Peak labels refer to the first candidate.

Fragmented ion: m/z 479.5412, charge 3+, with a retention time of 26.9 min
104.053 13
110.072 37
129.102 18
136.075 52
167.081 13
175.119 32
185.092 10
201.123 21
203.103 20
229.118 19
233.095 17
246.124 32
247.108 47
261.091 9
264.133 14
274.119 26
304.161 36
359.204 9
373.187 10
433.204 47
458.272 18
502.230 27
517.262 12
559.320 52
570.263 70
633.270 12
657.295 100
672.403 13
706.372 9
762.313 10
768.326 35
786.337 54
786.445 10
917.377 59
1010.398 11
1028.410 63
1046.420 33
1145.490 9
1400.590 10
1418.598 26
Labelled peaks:
* 104.053 = Imm-M
* 110.072 = Imm-H
* 136.075 = Imm-Y
* 175.119 = y1
* 201.123 = int. VE-CO
* 229.118 = int. VE
* 233.095 = int. EM-CO
* 261.091 = int. EM
* 264.133 = a2
* 274.119 = b2-H2O
* 304.161 = y2
* 373.187 = b3-H2O
* 433.204 = y3
* 502.230 = b4-H2O
* 570.263 = y4
* 633.270 = b5-H2O
* 657.295 = y5
* 762.313 = b6-H2O
* 768.326 = y6-H2O
* 786.337 = y6
* 917.377 = y7
* 1028.410 = y8-H2O
* 1046.420 = y8
* 1145.490 = y9
Potential peptides:
#1 QYVEMESHEER (prob. 0.99)
Monoisotopic mass: 1435.6038 Da | Precursor mass error: -1.4 ppm | Matched intensity: 72% | Bond coverage: 9 of 10

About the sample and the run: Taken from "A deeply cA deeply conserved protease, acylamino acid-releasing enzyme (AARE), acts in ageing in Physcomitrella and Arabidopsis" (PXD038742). The study examines the role of acylamino acid-releasing enzymes (AARE), proteases acting on oxidized proteins, in plant ageing in the moss Physcomitrella and in Arabidopsis. Proteomics here covers immunoprecipitations of Citrine-tagged PpAARE isoforms from Physcomitrella protonema to identify the tagged protein and its interaction partners, including other AARE isoforms. Sample details: organism: Physcomitrella patens. Digestion protease: trypsin. Measurements were performed with Q Exactive as the instrument.